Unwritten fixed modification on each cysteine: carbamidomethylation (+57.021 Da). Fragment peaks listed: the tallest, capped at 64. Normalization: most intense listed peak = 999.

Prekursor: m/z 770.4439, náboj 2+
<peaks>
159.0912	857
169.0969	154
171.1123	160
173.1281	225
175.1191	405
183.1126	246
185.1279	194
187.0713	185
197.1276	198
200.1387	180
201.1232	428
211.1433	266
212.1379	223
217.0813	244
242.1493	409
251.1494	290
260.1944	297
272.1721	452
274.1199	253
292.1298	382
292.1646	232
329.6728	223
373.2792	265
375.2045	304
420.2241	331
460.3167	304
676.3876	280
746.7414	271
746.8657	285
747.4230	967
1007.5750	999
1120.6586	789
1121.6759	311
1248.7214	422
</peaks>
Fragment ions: [(260.1944, "y2"), (373.2792, "y3"), (460.3167, "y4"), (676.3876, "y6"), (747.4230, "y7"), (1007.5750, "y9"), (1120.6586, "y10"), (1248.7214, "y11"), (292.1646, "b2"), (420.2241, "b3"), (173.1281, "int(SL-CO)"), (183.1126, "int(SL-H2O)"), (185.1279, "int(LA)"), (201.1232, "int(SL)"), (217.0813, "int(SE)"), (242.1493, "int(QI)"), (292.1298, "int(YQ)")]
Top candidate: KYQIFLASESLIK
Match confidence: 99%
Chemical formula: C73H118N16O20 | Monoisotopic mass: 1538.8708 Da | Intensity explained: 58% | Bond coverage: 8 of 12 | Precursor neutral mass: 1538.873 Da

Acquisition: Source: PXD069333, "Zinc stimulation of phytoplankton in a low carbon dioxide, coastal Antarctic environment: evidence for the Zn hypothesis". Digestion enzyme: trypsin. Acquisition instrument: Orbitrap Fusion.